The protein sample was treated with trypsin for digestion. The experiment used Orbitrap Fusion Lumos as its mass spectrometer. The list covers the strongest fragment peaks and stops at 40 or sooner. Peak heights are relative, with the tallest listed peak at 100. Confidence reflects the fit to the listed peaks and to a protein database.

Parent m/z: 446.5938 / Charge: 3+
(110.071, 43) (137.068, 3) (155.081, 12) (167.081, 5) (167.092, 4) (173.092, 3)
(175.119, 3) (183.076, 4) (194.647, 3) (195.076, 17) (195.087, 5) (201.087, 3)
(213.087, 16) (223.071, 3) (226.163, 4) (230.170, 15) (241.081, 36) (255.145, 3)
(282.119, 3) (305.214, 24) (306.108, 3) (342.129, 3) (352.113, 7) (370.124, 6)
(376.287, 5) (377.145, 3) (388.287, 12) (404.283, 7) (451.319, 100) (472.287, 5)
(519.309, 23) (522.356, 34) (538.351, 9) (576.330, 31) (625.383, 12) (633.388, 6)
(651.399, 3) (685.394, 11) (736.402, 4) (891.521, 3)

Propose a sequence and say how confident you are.
(tmtpro)-VDGHSSK(tmtpro) [99%]

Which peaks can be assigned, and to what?
imm. H: 110.07
internal GH-CO: 167.09
internal GH: 195.09
y1²⁺: 226.16
internal GHS: 282.12
whole tag: 305.21
a1: 376.29
b1: 404.28
y1: 451.32
b2: 519.31
y2: 538.35
b3: 576.33
y3: 625.38